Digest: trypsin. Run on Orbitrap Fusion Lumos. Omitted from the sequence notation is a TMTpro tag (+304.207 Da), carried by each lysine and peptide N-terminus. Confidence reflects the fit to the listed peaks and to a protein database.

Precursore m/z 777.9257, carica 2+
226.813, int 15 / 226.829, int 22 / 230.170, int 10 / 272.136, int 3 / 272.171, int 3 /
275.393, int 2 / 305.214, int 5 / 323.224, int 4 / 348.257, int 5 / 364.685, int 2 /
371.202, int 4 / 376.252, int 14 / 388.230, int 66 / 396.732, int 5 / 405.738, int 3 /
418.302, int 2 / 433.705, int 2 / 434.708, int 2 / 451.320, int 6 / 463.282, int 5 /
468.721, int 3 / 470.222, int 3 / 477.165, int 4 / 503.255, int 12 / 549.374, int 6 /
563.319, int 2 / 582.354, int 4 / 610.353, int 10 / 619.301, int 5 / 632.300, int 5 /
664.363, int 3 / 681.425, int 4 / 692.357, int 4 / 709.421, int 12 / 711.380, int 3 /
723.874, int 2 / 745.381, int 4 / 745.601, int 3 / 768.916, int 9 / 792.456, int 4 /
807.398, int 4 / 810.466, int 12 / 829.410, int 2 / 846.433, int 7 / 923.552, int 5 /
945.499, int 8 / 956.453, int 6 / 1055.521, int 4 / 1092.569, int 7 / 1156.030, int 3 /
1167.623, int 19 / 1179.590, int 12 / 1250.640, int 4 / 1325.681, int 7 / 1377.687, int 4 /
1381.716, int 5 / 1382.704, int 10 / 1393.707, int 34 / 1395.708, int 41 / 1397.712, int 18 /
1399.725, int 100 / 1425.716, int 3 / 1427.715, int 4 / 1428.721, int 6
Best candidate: ASFVTLQ(+0.98)DVGGR (almost certain, 99%)
PTMs: deamidation on Q7
Elemental formula: C62[13C]7H112N16[15N]2O22
Error: -0.4 ppm
Cleavages seen: 8 of 11
Residues whose order the peaks leave open: V9-R12
What each peak is: {"388.230": "y4", "503.255": "y5 +D", "632.300": "y6 +Q(+0.98)", "745.381": "y7 +L", "846.433": "y8 +T", "945.499": "y9 +V", "1092.569": "y10 +F", "1179.590": "y11 +S", "376.252": "b1 +A", "463.282": "b2 +S", "610.353": "b3 +F", "709.421": "b4 +V", "810.466": "b5 +T", "923.552": "b6 +L", "1167.623": "b8 +Q(+0.98)D", "272.136": "y3-NH3", "371.202": "y4-NH3", "364.685": "y7-NH3 2+", "829.410": "y8-NH3", "792.456": "b5-H2O", "348.257": "a1", "582.354": "a3", "681.425": "a4", "768.916": "precursor-H2O 2+", "305.214": "whole tag"}